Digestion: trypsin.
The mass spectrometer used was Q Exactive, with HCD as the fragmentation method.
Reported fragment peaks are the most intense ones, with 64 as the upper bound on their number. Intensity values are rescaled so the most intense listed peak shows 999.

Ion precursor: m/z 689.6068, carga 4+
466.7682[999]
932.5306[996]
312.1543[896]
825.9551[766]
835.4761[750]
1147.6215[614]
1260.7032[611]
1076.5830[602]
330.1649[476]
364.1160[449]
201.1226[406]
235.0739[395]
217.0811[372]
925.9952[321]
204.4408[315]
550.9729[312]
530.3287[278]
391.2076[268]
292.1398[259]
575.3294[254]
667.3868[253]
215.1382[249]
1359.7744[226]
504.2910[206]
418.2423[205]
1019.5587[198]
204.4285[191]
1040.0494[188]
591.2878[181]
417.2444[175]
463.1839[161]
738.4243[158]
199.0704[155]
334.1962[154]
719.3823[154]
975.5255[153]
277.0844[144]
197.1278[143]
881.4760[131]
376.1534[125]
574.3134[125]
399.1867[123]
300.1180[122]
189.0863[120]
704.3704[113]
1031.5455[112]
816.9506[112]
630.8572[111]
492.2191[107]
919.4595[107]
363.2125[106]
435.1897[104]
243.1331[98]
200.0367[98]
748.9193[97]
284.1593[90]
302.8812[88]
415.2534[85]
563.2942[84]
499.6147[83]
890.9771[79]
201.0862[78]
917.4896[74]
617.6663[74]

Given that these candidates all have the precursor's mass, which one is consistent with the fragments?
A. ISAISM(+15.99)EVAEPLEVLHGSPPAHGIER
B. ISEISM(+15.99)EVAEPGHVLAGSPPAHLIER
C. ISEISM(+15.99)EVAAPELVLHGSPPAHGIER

ISEISM(+15.99)EVAEPGHVLAGSPPAHLIER, candidate B.

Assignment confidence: 0.99
Fragment assignments:
189.09 int(SE-28)
199.07 int(SE-18)
201.09 int(AE)
201.12 b2
215.14 int(EI-28)
217.08 int(SE)
235.07 int(SM(+15.99))
243.13 int(EI)
277.08 int(M(+15.99)E)
292.14 int(PGH)
312.15 b3-18
330.16 b3
334.20 y5^2
364.12 int(SM(+15.99)E)
376.15 int(M(+15.99)EV)
391.21 int(PGHV)
417.24 y3
418.24 y7^2
463.18 int(SM(+15.99)EV)
466.77 y8^2
499.61 y14^3
504.29 int(PGHVL)
530.33 y4
550.97 y16^3
574.31 y11^2
575.33 int(PGHVLA)
617.67 y18^3
630.86 y12^2
667.39 y5
738.42 y6
748.92 y14^2
816.95 y16-18^2
825.96 y16^2
835.48 y7
881.48 y17-18^2
917.49 y18-17^2
926.00 y18^2
932.53 y8
975.53 y19^2
1019.56 y9
1031.55 y20-17^2
1040.05 y20^2
1076.58 y10
1147.62 y11
1260.70 y12
1359.77 y13